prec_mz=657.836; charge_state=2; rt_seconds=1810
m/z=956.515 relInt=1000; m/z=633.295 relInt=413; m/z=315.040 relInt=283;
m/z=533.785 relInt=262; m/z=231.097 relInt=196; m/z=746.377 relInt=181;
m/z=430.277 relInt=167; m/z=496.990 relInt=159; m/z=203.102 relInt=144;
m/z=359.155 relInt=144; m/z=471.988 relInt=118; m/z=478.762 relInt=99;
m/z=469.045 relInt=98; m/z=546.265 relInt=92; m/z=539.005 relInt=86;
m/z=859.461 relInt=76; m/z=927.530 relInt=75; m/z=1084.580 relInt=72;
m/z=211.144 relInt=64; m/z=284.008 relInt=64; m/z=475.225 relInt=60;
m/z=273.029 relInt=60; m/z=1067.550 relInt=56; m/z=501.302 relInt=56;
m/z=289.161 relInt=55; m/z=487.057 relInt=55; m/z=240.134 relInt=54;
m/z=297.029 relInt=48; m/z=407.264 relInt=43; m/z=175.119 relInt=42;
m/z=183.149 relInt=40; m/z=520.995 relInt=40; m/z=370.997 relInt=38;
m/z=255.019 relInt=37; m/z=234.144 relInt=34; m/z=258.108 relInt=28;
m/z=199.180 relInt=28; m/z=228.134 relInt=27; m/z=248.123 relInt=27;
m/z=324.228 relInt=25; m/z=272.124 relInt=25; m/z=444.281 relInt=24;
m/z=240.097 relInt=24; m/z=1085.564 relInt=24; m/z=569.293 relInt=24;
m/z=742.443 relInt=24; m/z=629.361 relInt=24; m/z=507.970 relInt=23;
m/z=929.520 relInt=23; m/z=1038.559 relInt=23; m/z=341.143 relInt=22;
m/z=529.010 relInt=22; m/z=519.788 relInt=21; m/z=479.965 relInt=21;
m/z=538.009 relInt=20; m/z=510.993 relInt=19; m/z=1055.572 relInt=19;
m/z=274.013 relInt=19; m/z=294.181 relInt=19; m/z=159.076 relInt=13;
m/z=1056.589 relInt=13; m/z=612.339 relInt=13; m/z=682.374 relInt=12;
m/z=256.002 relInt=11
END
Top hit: TEQPLISAGENR
Chance of being right: 99%
Modifications: none; Molecular formula: C54H91N17O21; Matched intensity: 61%; Cleavages seen: 9 of 11; Protein: Grainyhead-like protein 1 homolog (GRHL1, Q9NZI5); Protein's organism: Homo sapiens; Observed mass: 1313.657 Da; Order taken from the database: T1-E2, G9-E10
Annotated peaks: 159.076 (int SA), 175.119 (y1), 183.149 (int PL-CO), 203.102 (a2), 211.144 (int PL), 231.097 (b2), 240.097 (int EQ-H2O), 258.108 (int EQ), 289.161 (y2), 324.228 (int PLI), 341.143 (b3-H2O), 359.155 (b3), 475.225 (y4), 478.762 (y9^2), 533.785 (y10-H2O^2), 546.265 (y5), 569.293 (b5), 633.295 (y6), 682.374 (b6), 746.377 (y7), 859.461 (y8), 956.515 (y9), 1067.550 (y10-NH3), 1084.580 (y10)

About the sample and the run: Sample source (organism): Homo sapiens. MS/MS fragmentation: HCD.